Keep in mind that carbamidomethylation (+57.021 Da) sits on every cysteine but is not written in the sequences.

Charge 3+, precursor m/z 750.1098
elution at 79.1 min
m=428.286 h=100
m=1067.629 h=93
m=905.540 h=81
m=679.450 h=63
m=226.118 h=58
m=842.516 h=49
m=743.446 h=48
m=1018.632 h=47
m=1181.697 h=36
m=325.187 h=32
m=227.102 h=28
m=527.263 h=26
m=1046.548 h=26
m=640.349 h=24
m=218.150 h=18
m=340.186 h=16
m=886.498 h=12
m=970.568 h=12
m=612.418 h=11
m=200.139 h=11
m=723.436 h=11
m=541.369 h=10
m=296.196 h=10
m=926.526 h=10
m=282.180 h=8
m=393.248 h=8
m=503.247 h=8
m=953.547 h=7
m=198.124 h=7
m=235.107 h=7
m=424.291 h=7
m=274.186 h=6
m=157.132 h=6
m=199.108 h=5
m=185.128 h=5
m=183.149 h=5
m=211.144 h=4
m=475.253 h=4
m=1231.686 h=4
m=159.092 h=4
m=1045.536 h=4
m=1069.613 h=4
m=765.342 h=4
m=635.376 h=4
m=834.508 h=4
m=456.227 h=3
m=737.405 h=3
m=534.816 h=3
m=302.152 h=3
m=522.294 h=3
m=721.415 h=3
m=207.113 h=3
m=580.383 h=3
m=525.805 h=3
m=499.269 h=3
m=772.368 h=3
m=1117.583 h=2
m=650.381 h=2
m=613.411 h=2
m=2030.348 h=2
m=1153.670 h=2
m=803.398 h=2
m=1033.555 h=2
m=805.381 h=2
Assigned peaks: 218.15 y2 +AK | 428.29 y4 +PI | 541.37 y5 +I | 612.42 y6 +A | 743.45 y7 +M | 842.52 y8 +V | 970.57 y9 +Q | 1067.63 y10 +P | 185.13 b2 +AL | 580.38 b6 | 679.45 b7 +V | 905.54 b9 +PE | 1018.63 b10 +I | 1181.70 b11 +Y | 200.14 y2-H2O | 953.55 y9-NH3 | 525.81 y10-NH3++ | 282.18 b6-NH3++ | 157.13 a2 | 183.15 int. IP-CO | 198.12 int. PQ-CO | 199.11 int. PE-CO | 211.14 int. IP | 226.12 int. PQ | 227.10 int. PE | 296.20 int. PVV | 302.15 int. VMA | 325.19 int. PQV | 340.19 int. PEI | 393.25 int. PVVP | 424.29 int. KPVV | 456.23 int. PQVM | 503.25 int. PEIY | 522.29 int. PVVPE | 527.26 int. PQVMA | 635.38 int. PVVPEI | 640.35 int. PQVMAI
Proposed peptide: ALAKPVVPEIYPQVMAIPIAK (secure)
Modifications: none; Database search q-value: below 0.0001; From protein: Lon protease homolog, mitochondrial (PIM1, A0A8S9A5D7); Taxon: Sordaria macrospora; Measured neutral mass: 2247.308 Da; Residues whose order the peaks leave open: A1-L2, A3-V6, P8-E9, P18-I19, A20-K21

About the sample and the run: Material from Sordaria macrospora was analysed. Conditions of this sample: strain: R19027 (wild type); genotype: wild type; genome: PRJNA391581; material: mycelium; time: 7 days; medium: BMM liquid medium; method: trypsin digestion, pH 8. The protease used was trypsin.